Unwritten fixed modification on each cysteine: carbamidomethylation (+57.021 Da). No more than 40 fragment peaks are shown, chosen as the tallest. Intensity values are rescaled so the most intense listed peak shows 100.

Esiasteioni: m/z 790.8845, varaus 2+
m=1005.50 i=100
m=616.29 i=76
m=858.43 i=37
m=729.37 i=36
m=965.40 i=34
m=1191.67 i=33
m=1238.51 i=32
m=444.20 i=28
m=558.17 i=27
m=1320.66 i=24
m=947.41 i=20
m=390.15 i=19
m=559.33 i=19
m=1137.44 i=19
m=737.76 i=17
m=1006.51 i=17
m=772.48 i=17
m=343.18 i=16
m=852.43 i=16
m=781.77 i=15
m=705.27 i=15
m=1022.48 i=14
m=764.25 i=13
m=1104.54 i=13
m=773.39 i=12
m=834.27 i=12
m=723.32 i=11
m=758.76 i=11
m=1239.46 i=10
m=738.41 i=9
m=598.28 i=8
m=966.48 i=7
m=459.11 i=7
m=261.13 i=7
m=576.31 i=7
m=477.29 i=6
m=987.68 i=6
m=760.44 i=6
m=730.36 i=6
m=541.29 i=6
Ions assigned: b2+ at 261.13 | y3+ at 343.18 | b3+ at 390.15 | y4+ at 444.20 | b4-H2O+ at 459.11 | b4+ at 477.29 | y5-H2O+ at 541.29 | b5-H2O+ at 558.17 | b5+ at 576.31 | y6-H2O+ at 598.28 | y6+ at 616.29 | b6-H2O+ at 705.27 | b6+ at 723.32 | y7+ at 729.37 | y7+ M+1 at 730.36 | prec-H2O++ at 781.77 | b7-H2O+ at 834.27 | b7+ at 852.43 | y8+ at 858.43 | b8-H2O+ at 947.41 | b8+ at 965.40 | b8+ M+1 at 966.48 | y9+ at 1005.50 | y9+ M+1 at 1006.51 | b9+ at 1022.48 | y10+ at 1104.54 | b10+ at 1137.44 | y11+ at 1191.67 | b11+ at 1238.51 | b11+ M+1 at 1239.46 | y12+ at 1320.66
Peptide call: M[+15.9949]IESVFELGDTPAR (99%)
Mods: oxidation on M1
Molecular formula: C68H109N17O24S
Precursor mass error: -0.5 ppm
Explained intensity: 86%
Source protein: UPF0053 protein Rv2366c (Rv2366c, P9WFP1)
Position in protein: 188-201
Taxon: Mycobacterium tuberculosis
Measured neutral mass: 1579.754 Da
Stretches of unproven order: M1-I2, P12-R14

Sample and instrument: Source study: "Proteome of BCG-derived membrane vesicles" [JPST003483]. Sample species: Mycobacterium tuberculosis variant bovis BCG. The enzyme used for digestion was trypsin. Recorded on LTQ Orbitrap Velos Pro. Low-resolution MS/MS; allow 0.5 m/z on fragment masses.